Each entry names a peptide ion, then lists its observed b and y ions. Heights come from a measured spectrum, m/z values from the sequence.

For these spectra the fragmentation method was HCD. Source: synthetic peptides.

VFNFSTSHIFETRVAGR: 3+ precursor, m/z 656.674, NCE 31
```text
peak 175.119 I=10.0 "y1"
peak 247.144 I=18.0 "b2"
peak 330.201 I=36.0 "y6²⁺"
peak 361.187 I=13.0 "b3"
peak 468.257 I=2.0 "y8²⁺"
peak 524.799 I=3.0 "y9²⁺"
peak 593.328 I=8.0 "y10²⁺"
peak 636.844 I=14.0 "y11²⁺"
peak 687.368 I=25.0 "y12²⁺"
peak 730.884 I=58.0 "y13²⁺"
peak 804.418 I=47.0 "y14²⁺"
peak 861.440 I=100.0 "y15²⁺"
peak 934.974 I=14.0 "y16²⁺"
```

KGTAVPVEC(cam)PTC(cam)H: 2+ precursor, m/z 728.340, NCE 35
```text
peak 156.077 I=59.0 "y1"
peak 186.124 I=15.0 "b2"
peak 287.171 I=10.0 "b3"
peak 316.107 I=33.0 "y2"
peak 358.208 I=23.0 "b4"
peak 417.155 I=6.0 "y3"
peak 457.277 I=50.0 "b5"
peak 500.205 I=6.0 "y8²⁺"
peak 514.208 I=76.0 "y4"
peak 554.330 I=2.0 "b6"
peak 653.398 I=4.0 "b7"
peak 674.238 I=27.0 "y5"
peak 782.441 I=9.0 "b8"
peak 803.281 I=15.0 "y6"
peak 902.349 I=8.0 "y7"
peak 942.471 I=8.0 "b9"
peak 999.402 I=100.0 "y8"
peak 1098.471 I=7.0 "y9"
peak 1140.572 I=3.0 "b11"
peak 1169.508 I=1.0 "y10"
peak 1300.602 I=2.0 "b12"
peak 1327.577 I=2.0 "y12"
```

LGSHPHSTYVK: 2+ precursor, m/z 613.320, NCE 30
```text
peak 147.113 I=34.0 "y1"
peak 171.113 I=2.0 "b2"
peak 246.181 I=13.0 "y2"
peak 395.204 I=38.0 "b4"
peak 409.201 I=4.0 "b8²⁺"
peak 484.751 I=18.0 "y8²⁺"
peak 490.733 I=27.0 "b9²⁺"
peak 528.267 I=5.0 "y9²⁺"
peak 540.267 I=5.0 "b10²⁺"
peak 556.778 I=17.0 "y10²⁺"
peak 597.324 I=15.0 "y5"
peak 629.315 I=4.0 "b6"
peak 734.383 I=5.0 "y6"
peak 817.395 I=5.0 "b8"
peak 831.436 I=100.0 "y7"
peak 980.458 I=29.0 "b9"
peak 1079.527 I=28.0 "b10"
```

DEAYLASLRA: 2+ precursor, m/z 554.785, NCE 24
```text
peak 245.077 I=83.0 "b2"
peak 246.156 I=6.0 "y2"
peak 315.700 I=2.0 "y6²⁺"
peak 316.114 I=95.0 "b3"
peak 359.240 I=7.0 "y3"
peak 397.232 I=4.0 "y7²⁺"
peak 432.751 I=5.0 "y8²⁺"
peak 446.272 I=41.0 "y4"
peak 479.177 I=40.0 "b4"
peak 510.261 I=7.0 "b9²⁺"
peak 517.309 I=100.0 "y5"
peak 592.261 I=16.0 "b5"
peak 630.393 I=96.0 "y6"
peak 663.298 I=7.0 "b6"
peak 750.330 I=2.0 "b7"
peak 793.457 I=57.0 "y7"
peak 864.494 I=46.0 "y8"
```

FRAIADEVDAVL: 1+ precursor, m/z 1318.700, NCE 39
```text
peak 304.177 I=24.2 "b2"
peak 375.214 I=9.1 "b3"
peak 488.298 I=8.1 "b4"
peak 559.335 I=10.1 "b5"
peak 674.362 I=100.0 "b6"
peak 803.405 I=17.2 "b7"
peak 902.473 I=5.1 "b8"
peak 1017.500 I=66.7 "b9"
peak 1088.537 I=5.1 "b10"
peak 1187.605 I=6.1 "b11"
```

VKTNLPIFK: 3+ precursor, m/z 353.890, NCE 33
```text
peak 147.113 I=41.0 "y1"
peak 228.171 I=11.0 "b2"
peak 252.663 I=19.0 "y4²⁺"
peak 294.181 I=100.0 "y2"
peak 329.218 I=3.0 "b3"
peak 407.265 I=20.0 "y3"
peak 443.261 I=17.0 "b4"
peak 457.279 I=5.0 "b8²⁺"
peak 504.318 I=42.0 "y4"
peak 556.345 I=4.0 "b5"
peak 832.493 I=1.0 "y7"
```

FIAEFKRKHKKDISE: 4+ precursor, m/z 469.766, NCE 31
```text
peak 148.060 I=17.0 "y1"
peak 235.092 I=10.0 "y2"
peak 261.160 I=5.0 "b2"
peak 428.730 I=2.0 "y7²⁺"
peak 472.609 I=7.0 "y11³⁺"
peak 515.623 I=3.0 "y12³⁺"
peak 539.302 I=100.0 "y13³⁺"
peak 576.997 I=35.0 "y14³⁺"
peak 634.875 I=8.0 "y10²⁺"
peak 708.410 I=9.0 "y11²⁺"
peak 719.393 I=1.0 "y6"
peak 772.931 I=5.0 "y12²⁺"
peak 808.449 I=5.0 "y13²⁺"
```